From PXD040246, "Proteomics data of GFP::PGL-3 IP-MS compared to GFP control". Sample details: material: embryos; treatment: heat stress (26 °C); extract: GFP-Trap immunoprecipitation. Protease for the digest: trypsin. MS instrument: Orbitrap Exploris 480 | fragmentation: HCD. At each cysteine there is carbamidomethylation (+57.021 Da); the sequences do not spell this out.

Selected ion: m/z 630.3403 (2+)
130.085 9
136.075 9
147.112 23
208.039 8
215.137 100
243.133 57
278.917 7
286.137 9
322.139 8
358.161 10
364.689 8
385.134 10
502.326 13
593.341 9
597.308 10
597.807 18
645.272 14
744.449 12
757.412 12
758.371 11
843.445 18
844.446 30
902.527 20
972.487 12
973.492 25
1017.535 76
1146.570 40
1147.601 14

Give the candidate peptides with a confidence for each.
IEDSALEELIK, probability 99%

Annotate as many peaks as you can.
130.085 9 y1-NH3
136.075 9 unknown
147.112 23 y1
208.039 8 unknown
215.137 100 a2
243.133 57 b2
278.917 7 unknown
286.137 9 unknown
322.139 8 unknown
358.161 10 b3
364.689 8 unknown
385.134 10 unknown
502.326 13 y4
593.341 9 unknown
597.308 10 unknown
597.807 18 unknown
645.272 14 unknown
744.449 12 y6
757.412 12 unknown
758.371 11 b7
843.445 18 unknown
844.446 30 unknown
902.527 20 y8
972.487 12 unknown
973.492 25 unknown
1017.535 76 y9
1146.570 40 y10
1147.601 14 unknown

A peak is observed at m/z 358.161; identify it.
Ion b3 is the peak at m/z 358.161: the first 3 residues (IED), charge 1+.

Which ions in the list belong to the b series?
b2, b3 and b7.

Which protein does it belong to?
Lon protease homolog, mitochondrial (lonp-1, O44952), residues 681 to 691.